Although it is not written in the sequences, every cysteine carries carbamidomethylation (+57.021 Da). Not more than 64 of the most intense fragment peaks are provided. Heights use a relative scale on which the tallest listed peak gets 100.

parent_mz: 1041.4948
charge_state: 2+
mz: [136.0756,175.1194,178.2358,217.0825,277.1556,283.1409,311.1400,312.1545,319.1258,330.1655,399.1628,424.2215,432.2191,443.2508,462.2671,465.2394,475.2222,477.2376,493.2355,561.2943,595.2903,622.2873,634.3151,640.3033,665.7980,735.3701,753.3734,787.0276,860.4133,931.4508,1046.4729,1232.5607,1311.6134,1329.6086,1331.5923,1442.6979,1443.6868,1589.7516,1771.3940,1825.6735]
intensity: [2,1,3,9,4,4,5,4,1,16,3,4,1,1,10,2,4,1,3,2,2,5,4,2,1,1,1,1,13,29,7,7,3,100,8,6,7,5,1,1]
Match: SELYFLPWDAPEGDSSLR
How sure: secure, 99%
Modifications: none; Error: +0.4 ppm; Share of listed intensity explained: 87%; Bond coverage: 12 of 17; Protein: Regucalcin (LOC113499627, A0A7E5W6V7); Residues: 97-114; Measured neutral mass: 2080.975 Da; Order not shown by the fragments: S1-E2, P11-E12, G13-D14, S15-L17
Matched peaks: 1329.6086 -> y12+ | 931.4508 -> y9+ | 330.1655 -> b3+ | 860.4133 -> y8+ | 462.2671 -> y4+ | 217.0825 -> b2+ | 1232.5607 -> y11+ | 1046.4729 -> y10+ | 1442.6979 -> y13+ | 1589.7516 -> y14+ | 622.2873 -> b5-H2O+ | 311.1400 -> internal YF | 634.3151 -> y6+ | 277.1556 -> internal LY | 312.1545 -> b3-H2O+ | 475.2222 -> b4-H2O+ | 424.2215 -> internal LYF | 1311.6134 -> y12-H2O+ | 493.2355 -> b4+ | 136.0756 -> imm. Y | 640.3033 -> b5+ | 175.1194 -> y1+ | 753.3734 -> b6+ | 735.3701 -> b6-H2O+

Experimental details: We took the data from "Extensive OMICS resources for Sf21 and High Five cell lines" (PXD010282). The study's record names Spodoptera frugiperda and Trichoplusia ni. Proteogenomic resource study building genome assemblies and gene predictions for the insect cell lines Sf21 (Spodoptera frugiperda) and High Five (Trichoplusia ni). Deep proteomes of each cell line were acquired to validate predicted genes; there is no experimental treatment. Sample details: strain: High Five; material: cells; extract: tryptic peptides, high pH reversed-phase prefractionated; method: MaxQuant Andromeda peak list, HCD FTMS. enzyme=trypsin. Peaks come from MaxQuant's processed lists, in which most multiply charged fragments are given as 1+.